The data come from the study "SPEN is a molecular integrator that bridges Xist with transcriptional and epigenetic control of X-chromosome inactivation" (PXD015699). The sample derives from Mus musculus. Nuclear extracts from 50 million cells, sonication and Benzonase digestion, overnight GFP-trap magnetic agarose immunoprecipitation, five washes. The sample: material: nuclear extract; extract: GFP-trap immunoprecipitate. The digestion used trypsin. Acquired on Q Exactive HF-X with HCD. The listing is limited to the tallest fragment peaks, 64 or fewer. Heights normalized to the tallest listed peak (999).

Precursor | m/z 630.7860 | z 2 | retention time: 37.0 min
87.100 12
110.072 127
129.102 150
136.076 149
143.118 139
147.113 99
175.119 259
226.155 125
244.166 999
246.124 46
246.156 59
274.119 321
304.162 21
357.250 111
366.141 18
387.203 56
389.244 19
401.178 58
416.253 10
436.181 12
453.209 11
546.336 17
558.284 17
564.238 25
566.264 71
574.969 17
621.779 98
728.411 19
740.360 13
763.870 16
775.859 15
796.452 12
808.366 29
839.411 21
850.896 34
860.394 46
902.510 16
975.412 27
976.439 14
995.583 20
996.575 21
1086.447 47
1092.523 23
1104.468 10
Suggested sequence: ERDYPFYDR
Match confidence: confident
Modified residues: none; Molecular formula: C57H77N15O18; Calculated monoisotopic mass: 1259.5571 Da; Mass error: +0.3 ppm; Share of listed intensity explained: 24%; Cleavages seen: 6 of 8; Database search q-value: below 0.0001; Protein: RNA-binding protein 15 (Rbm15, Q0VBL3); Protein positions: 329-337; Taxon: Mus musculus; Neutral mass: 1259.557 Da; Stretches of unproven order: P5-F6, Y7-D8
Marked peaks: y1+ +R at 175.119, y3+ +YD at 453.209, y6+ +YPF at 860.394, y7+ +D at 975.412, y8++ +R at 566.264, b3+ +ERD at 401.178, b4+ +Y at 564.238, b6+ +PF at 808.366, b8+ +YD at 1086.447, y3-NH3+ at 436.181, parent-H2O++ at 621.779, imm. Y at 136.076